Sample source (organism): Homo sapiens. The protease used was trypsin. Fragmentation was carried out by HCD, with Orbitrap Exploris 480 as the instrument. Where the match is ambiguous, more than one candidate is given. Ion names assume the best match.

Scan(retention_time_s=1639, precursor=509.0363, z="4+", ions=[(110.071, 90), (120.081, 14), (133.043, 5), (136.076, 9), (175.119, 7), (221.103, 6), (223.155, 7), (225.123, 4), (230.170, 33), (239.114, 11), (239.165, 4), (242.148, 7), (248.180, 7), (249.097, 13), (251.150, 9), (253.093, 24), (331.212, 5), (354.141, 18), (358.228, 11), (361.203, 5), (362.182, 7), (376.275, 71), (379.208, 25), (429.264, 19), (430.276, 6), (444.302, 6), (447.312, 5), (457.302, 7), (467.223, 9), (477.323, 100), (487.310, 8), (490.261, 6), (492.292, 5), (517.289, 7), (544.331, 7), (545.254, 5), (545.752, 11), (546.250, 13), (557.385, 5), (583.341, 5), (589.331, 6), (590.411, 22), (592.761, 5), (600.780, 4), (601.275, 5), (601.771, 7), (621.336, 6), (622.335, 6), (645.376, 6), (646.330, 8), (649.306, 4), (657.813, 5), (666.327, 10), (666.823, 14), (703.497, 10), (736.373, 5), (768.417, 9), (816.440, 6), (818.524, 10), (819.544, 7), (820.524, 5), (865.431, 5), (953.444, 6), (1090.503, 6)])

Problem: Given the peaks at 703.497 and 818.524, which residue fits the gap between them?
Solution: The spacing comes out at 115.027. That corresponds to aspartate (D), residue mass 115.027.

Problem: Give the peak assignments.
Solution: 376.28 is y1+ +K[TMT6plex] | 477.32 is y2+ +T | 239.17 is y2++ | 590.41 is y3+ +I | 703.50 is y4+ +I | 818.52 is y5+ +D | 242.15 is b2+ +LQ | 379.21 is b3+ +H | 492.29 is b4+ +L | 621.34 is b5+ +E | 225.12 is b2-NH3+ | 362.18 is b3-NH3+ | 221.10 is TH-H2O internal | 223.16 is HL-CO internal | 239.11 is TH internal | 251.15 is HL internal | 253.09 is HD internal | 354.14 is THD internal | 467.22 is LTHD internal | 110.07 is imm H | 230.17 is tag ion

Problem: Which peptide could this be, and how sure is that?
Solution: {"LQHLENELTHDIITK[TMT6plex]": "99%"}

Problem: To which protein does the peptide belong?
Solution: Alpha-1-antitrypsin (SERPINA1, P01009), residues 284 to 298.